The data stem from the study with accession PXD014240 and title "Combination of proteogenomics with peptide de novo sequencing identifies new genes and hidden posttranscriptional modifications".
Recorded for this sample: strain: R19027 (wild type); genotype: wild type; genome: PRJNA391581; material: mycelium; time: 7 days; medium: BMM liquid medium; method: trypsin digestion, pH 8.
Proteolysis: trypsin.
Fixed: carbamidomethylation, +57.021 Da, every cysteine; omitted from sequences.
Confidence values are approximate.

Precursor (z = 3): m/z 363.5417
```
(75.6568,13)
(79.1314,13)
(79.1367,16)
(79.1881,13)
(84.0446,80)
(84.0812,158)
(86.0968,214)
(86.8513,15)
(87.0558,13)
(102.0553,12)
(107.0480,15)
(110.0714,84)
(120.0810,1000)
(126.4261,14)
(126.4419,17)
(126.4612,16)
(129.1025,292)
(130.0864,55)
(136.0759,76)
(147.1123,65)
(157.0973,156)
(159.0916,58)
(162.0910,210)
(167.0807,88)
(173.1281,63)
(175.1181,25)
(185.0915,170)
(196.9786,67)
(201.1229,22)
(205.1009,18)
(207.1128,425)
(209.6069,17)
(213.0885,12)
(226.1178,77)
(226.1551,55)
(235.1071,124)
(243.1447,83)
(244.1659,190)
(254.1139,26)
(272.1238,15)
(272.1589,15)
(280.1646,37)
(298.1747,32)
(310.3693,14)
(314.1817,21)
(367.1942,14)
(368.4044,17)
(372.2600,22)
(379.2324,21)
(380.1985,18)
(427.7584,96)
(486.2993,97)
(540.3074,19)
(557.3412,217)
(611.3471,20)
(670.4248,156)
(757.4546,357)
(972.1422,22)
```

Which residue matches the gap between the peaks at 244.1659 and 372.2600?
Observed difference: 128.0941. Matching residue: lysine (K). Residue mass: 128.0950.

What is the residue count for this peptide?
10 amino acid residues.

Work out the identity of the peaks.
84.0812 is K-NH3 immonium; 86.0968 is L/I immonium; 87.0558 is N immonium; 120.0810 is F immonium; 129.1025 is y1-H2O+; 130.0864 is y1-NH3+; 147.1123 is y1+; 157.0973 is int(SP-CO); 167.0807 is int(SP-H2O); 173.1281 is int(SL-CO); 185.0915 is int(SP); 201.1229 is int(SL); 207.1128 is a2+; 226.1551 is y2-H2O+; 235.1071 is b2+; 243.1447 is int(NK); 244.1659 is y2+; 254.1139 is int(SPS-H2O); 272.1238 is int(SPS); 272.1589 is int(SLA); 280.1646 is int(PSL-H2O); 298.1747 is int(PSL); 314.1817 is int(ANK); 372.2600 is y3+; 379.2324 is y7++; 427.7584 is y8++; 486.2993 is y4+; 540.3074 is y5-NH3+; 557.3412 is y5+; 611.3471 is int(PSLANK); 670.4248 is y6+; 757.4546 is y7+

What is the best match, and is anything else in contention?
FSPSLANKPK (confidence 99%)

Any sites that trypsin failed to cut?
No missed cleavages.

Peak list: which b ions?
b2.

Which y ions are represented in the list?
y1, y2, y3, y4, y5, y6, y7 and y8.

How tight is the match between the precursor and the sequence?
Theoretical m/z = 363.5415, thus error = +0.6 ppm.